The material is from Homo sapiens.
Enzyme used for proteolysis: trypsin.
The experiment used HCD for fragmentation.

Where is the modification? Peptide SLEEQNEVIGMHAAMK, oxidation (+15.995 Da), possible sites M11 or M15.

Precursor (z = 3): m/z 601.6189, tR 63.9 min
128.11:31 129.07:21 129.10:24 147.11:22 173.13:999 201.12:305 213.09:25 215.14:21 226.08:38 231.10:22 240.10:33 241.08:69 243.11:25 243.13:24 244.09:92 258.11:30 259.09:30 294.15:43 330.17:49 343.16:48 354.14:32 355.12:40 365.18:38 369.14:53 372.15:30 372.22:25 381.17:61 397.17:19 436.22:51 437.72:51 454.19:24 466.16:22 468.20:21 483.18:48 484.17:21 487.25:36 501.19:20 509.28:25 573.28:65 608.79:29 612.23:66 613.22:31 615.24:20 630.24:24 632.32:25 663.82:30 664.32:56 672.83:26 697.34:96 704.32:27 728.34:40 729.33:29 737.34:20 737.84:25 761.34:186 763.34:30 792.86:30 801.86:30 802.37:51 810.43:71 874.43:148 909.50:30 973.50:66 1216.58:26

The modification sits at M15, so the peptide is SLEEQNEVIGMHAAM[+15.9949]K. Fits M15, not M11: y2+ at 294.15, y4+ at 436.22 and y5+ at 573.28.

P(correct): 99%
Assignments:
m/z 129.10: y1-H2O+
m/z 147.11: y1+
m/z 173.13: a2+
m/z 201.12: b2+
m/z 215.14: internal LE-CO
m/z 226.08: internal NE-H2O
m/z 231.10: internal EE-CO
m/z 240.10: internal EQ-H2O
m/z 241.08: internal EE-H2O
m/z 243.11: internal QN
m/z 243.13: internal LE
m/z 244.09: internal NE
m/z 258.11: internal EQ
m/z 259.09: internal EE
m/z 294.15: y2+
m/z 330.17: b3+
m/z 343.16: internal NEV
m/z 354.14: internal EQN-H2O
m/z 365.18: y3+
m/z 372.15: internal EQN
m/z 381.17: y7++
m/z 397.17: internal GMHA
m/z 436.22: y4+
m/z 437.72: y8++
m/z 487.25: y9++
m/z 501.19: internal EEQN
m/z 509.28: y5-CH4SO+
m/z 573.28: y5+
m/z 608.79: y11++
m/z 663.82: y12-H2O++
m/z 664.32: y12-NH3++
m/z 672.83: y12++
m/z 697.34: y7-CH4SO+
m/z 704.32: y6+
m/z 728.34: y13-H2O++
m/z 737.34: y13++
m/z 737.84: y13++ 13C
m/z 761.34: y7+
m/z 792.86: y14-H2O++
m/z 801.86: y14++
m/z 802.37: y14++ 13C
m/z 810.43: y8-CH4SO+
m/z 874.43: y8+
m/z 909.50: y9-CH4SO+
m/z 973.50: y9+
m/z 1216.58: y11+